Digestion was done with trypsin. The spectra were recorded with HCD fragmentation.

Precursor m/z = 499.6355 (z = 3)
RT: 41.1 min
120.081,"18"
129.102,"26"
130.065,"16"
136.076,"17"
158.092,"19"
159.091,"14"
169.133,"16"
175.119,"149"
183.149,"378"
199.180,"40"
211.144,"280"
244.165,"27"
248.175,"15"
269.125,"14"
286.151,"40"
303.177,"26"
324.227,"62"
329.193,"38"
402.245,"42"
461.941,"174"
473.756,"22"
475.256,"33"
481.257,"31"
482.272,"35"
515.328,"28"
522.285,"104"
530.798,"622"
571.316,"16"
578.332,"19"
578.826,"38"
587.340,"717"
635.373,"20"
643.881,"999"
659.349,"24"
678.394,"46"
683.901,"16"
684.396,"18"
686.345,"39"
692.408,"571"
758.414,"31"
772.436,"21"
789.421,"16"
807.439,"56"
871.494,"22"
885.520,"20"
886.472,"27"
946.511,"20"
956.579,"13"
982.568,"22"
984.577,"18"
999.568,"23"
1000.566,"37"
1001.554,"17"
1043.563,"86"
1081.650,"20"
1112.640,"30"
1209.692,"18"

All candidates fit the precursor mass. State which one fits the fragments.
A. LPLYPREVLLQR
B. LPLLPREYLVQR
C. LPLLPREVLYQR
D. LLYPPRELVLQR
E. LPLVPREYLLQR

LPLLPREYLVQR, listed as B. Ion matches (b and y): 8 for A, 14 for B, 11 for C, 6 for D and 8 for E.

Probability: 0.99
Ions assigned:
| m/z | ion |
|---|---|
| 175.119 | y1+ +R |
| 303.177 | y2+ +Q |
| 402.245 | y3+ +V |
| 515.328 | y4+ +L |
| 678.394 | y5+ +Y |
| 807.439 | y6+ +E |
| 482.272 | y7++ +R |
| 530.798 | y8++ +P |
| 587.340 | y9++ +L |
| 643.881 | y10++ +L |
| 692.408 | y11++ +P |
| 461.941 | y11+++ |
| 211.144 | b2+ +LP |
| 324.227 | b3+ +L |
| 982.568 | b8+ |
| 158.092 | y1-NH3+ |
| 286.151 | y2-NH3+ |
| 789.421 | y6-H2O+ |
| 946.511 | y7-NH3+ |
| 473.756 | y7-NH3++ |
| 1043.563 | y8-NH3+ |
| 522.285 | y8-NH3++ |
| 578.332 | y9-H2O++ |
| 578.826 | y9-NH3++ |
| 635.373 | y10-NH3++ |
| 683.901 | y11-NH3++ |
| 183.149 | a2+ |
| 659.349 | int(PREYL) |
| 758.414 | int(PREYLV) |
| 136.076 | Y immonium |